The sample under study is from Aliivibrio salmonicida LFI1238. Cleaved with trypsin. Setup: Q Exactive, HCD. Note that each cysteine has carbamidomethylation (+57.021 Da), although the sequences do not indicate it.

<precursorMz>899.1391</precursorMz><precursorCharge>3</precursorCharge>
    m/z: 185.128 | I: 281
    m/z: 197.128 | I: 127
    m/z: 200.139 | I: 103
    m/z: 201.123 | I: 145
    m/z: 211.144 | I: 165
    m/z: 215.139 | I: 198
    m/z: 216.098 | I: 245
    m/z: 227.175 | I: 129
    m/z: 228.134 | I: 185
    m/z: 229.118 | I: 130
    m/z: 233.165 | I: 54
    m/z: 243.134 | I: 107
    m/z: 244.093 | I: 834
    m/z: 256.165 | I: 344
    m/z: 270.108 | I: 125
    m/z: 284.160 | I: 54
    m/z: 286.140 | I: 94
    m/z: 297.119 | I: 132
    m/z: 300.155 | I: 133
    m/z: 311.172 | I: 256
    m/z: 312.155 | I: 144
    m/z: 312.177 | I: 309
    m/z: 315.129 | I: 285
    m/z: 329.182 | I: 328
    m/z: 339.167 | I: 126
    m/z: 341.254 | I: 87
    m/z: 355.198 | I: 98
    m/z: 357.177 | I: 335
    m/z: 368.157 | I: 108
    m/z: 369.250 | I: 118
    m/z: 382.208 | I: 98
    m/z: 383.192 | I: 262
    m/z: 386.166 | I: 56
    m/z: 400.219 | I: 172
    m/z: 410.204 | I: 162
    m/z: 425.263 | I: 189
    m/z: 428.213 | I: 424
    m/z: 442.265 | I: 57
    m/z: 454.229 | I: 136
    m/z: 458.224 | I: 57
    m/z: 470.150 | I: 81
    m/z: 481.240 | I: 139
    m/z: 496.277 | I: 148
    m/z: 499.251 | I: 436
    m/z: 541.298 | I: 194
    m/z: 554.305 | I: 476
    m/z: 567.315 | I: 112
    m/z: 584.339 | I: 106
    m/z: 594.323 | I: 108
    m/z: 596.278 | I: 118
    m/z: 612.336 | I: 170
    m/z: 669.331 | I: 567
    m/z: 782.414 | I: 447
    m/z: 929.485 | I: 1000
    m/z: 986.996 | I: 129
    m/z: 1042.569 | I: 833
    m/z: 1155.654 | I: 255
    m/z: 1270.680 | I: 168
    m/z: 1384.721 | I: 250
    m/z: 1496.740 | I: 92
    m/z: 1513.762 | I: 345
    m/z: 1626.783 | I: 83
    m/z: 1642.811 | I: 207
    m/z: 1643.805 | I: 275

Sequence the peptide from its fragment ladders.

The precursor ion (m/z 899.1391, charge 3+) has a neutral mass of 2694.395 Da.

We read the y series from the C-terminus, starting from water plus a proton (19.018):
y2 312.177: +293.159 = a mass that would fit H + R
y3 425.263: +113.086 = L/I
y4 554.305: +129.042 = E
y5 669.331: +115.026 = D
y6 782.414: +113.083 = L/I
y7 929.485: +147.071 = F
y8 1042.569: +113.084 = L/I
y9 1155.654: +113.085 = L/I
y10 1270.680: +115.026 = D
y11 1384.721: +114.041 = N
y12 1513.762: +129.041 = E
y13 1642.811: +129.049 = E
MH+ exceeds the last y ion by 1052.59, corresponding to a gap of unknown composition

b ions read from the N-terminal end; the starting point is a proton (1.007):
b? 244.093: +243.086 = a mass that would fit D + Q, or E + N, or G + W
b? 357.177: +113.084 = L/I
b? 428.213: +71.036 = A
b? 499.251: +71.038 = A
b? 612.336: +113.085 = L/I

Given the precursor mass, the b ion at 612.336 and the y ion at 1642.811 break bonds that are 441.26 apart: a gap of unknown composition

Together the steps give (243.086 Da)LAAL(441.26 Da)EENDLLFLDEL(293.159 Da), with each open stretch written as its mass. I and L are not distinguished.

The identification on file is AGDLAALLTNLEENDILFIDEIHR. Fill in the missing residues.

243.086 = AGD (calculated 243.086)
441.26 = LTNL (calculated 441.259)
293.159 = HR (calculated 293.160)
Calculated mass 2694.386 Da; observed 2694.395 Da.

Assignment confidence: 0.99
Peak identities:
internal-LA: 185.128
internal-LT-H2O: 197.128
internal-NL-CO: 200.139
internal-DL-CO: 201.123
internal-LT: 215.139
a3: 216.098
internal-LL: 227.175
internal-NL: 228.134
internal-DL: 229.118
internal-LE: 243.134
b3: 244.093
internal-LAA: 256.165
internal-GDL: 286.140
internal-DLA: 300.155
y2: 312.177
a4: 329.182
b4-H2O: 339.167
b4: 357.177
internal-LAAL: 369.250
a5: 400.219
b5-H2O: 410.204
y3: 425.263
b5: 428.213
internal-LLTN: 442.265
internal-TNLE: 458.224
b6-H2O: 481.240
b6: 499.251
y4: 554.305
a7: 584.339
b7-H2O: 594.323
b7: 612.336
y5: 669.331
y6: 782.414
y7: 929.485
y8: 1042.569
y9: 1155.654
y10: 1270.680
y11: 1384.721
y12-NH3: 1496.740
y12: 1513.762
y13: 1642.811
y13 iso1: 1643.805